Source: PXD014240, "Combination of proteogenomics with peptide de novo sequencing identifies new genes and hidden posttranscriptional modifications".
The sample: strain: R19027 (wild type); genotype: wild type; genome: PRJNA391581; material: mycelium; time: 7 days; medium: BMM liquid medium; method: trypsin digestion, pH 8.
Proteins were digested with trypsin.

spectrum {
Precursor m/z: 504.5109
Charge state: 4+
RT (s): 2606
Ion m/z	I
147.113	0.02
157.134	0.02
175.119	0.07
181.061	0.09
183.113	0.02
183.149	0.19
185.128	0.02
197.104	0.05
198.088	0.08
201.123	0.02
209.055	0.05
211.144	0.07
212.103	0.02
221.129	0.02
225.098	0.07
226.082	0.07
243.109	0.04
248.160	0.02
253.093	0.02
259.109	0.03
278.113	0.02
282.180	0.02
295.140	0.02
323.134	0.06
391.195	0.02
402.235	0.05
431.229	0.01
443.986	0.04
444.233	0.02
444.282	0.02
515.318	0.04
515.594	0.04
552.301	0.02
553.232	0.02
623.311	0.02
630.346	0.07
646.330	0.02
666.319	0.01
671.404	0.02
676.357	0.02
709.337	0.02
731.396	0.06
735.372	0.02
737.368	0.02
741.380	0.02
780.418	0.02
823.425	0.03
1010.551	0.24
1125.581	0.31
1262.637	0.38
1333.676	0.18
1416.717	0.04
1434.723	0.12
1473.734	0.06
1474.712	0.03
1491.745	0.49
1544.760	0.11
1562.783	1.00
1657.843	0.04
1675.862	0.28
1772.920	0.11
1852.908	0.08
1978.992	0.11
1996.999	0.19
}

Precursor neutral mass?
Using (m/z − 1.00728) × 4, the mass is 2014.014 Da.

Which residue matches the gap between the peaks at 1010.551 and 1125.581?
Difference 115.030, in line with aspartate (D) (residue mass 115.027).

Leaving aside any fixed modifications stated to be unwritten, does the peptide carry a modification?
Negative.

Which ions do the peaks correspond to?
y(1): 175.12
y(8): 1010.55
y(9): 1125.58
y(10): 1262.64
y(11): 1333.68
y(12): 1434.72
y(13): 1491.75
y(14): 1562.78
y(15): 1675.86
y(16): 1772.92
y(16)^4: 443.99
b(2): 243.11
y(5)-NH3: 676.36
y(6)-NH3: 823.43
y(10)-NH3^2: 623.31
y(12)-H2O: 1416.72
y(13)-H2O: 1473.73
y(13)-NH3: 1474.71
y(13)-H2O^2: 737.37
y(14)-H2O: 1544.76
y(15)-H2O: 1657.84
b(2)-H2O: 225.10
b(2)-NH3: 226.08
b(3)-NH3: 323.13
b(8)-H2O: 735.37
int(LA-CO): 157.13
int(PL-CO): 183.15
int(LA): 185.13
int(PL): 211.14
int(NP): 212.10
int(HD): 253.09
int(PLA): 282.18
y(16)^4 M+1: 444.23

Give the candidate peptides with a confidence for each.
* QNPLAGTAHDAVFNTFRR 99%